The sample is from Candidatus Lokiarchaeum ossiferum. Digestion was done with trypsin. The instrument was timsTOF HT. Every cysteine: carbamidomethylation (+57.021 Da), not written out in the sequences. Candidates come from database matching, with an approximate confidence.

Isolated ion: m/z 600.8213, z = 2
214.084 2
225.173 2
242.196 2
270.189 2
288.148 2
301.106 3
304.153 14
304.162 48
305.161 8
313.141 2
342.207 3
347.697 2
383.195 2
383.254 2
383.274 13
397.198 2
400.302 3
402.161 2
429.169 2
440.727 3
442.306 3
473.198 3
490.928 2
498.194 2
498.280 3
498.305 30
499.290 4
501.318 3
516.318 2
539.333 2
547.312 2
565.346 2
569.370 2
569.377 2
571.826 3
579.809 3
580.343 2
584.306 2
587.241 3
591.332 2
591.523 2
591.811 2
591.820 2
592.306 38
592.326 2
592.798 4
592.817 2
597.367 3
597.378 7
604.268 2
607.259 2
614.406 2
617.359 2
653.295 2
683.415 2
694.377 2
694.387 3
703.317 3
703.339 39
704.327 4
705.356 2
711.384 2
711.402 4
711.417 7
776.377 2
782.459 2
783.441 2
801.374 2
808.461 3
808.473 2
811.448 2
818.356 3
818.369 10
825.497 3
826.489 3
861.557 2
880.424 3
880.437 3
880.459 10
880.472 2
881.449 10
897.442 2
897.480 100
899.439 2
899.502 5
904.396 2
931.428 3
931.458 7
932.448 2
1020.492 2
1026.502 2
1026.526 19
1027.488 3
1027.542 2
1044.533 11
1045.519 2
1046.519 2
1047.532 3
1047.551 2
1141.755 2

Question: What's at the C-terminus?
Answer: That is arginine (R).

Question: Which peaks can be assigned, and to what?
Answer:
* 304.162 = y2 +ER
* 604.268 = y5 +NAD
* 703.339 = y6 +V
* 818.369 = y7 +D
* 931.458 = y8 +I
* 1044.533 = y9 +L
* 270.189 = b2 +RL
* 383.274 = b3 +I
* 498.305 = b4 +D
* 597.367 = b5 +V
* 711.417 = b6 +N
* 782.459 = b7 +A
* 897.480 = b8 +D
* 1026.526 = b9 +E
* 402.161 = y3-NH3
* 473.198 = y4-NH3
* 587.241 = y5-NH3
* 580.343 = b5-NH3
* 694.387 = b6-NH3
* 347.697 = b6-NH3 2+
* 880.459 = b8-NH3
* 440.727 = b8-NH3 2+
* 242.196 = a2
* 569.377 = a5
* 591.811 = precursor-H2O 2+
* 592.306 = precursor-NH3 2+

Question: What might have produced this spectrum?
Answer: RLIDVNADER (near certain, 99%)

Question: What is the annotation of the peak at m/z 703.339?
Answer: Identity of m/z 703.339: y6 - the last 6 residues (VNADER), charge 1+.

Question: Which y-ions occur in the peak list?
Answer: y2, y5, y6, y7, y8 and y9.